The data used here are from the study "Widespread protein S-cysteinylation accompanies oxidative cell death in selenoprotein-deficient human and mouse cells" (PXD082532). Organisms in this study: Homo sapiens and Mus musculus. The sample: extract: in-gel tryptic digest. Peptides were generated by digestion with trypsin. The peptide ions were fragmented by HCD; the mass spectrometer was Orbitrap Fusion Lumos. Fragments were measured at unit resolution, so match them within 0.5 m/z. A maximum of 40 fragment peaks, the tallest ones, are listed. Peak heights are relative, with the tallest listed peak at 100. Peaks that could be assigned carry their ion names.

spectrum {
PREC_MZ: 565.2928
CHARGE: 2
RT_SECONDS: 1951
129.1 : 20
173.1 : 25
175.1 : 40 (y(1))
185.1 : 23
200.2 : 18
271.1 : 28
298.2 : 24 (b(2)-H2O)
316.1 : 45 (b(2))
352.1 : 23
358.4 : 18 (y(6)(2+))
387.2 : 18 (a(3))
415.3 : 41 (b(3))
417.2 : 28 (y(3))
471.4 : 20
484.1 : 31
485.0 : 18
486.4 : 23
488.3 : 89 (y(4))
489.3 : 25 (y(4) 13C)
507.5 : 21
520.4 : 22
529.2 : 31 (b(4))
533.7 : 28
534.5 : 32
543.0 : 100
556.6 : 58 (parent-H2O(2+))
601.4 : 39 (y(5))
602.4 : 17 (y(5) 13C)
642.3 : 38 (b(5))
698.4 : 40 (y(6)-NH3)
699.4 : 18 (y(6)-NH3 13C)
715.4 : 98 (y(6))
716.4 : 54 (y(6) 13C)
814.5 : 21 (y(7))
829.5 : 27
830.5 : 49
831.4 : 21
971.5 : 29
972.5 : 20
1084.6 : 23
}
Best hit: C(+125.05)SVNLANKR
Assignment confidence: secure, 99%
Modifications: N-ethylmaleimide on C1 | Theoretical neutral mass: 1128.5710 Da | Bond coverage: 6 of 8 | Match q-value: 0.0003 | Observed mass: 1128.571 Da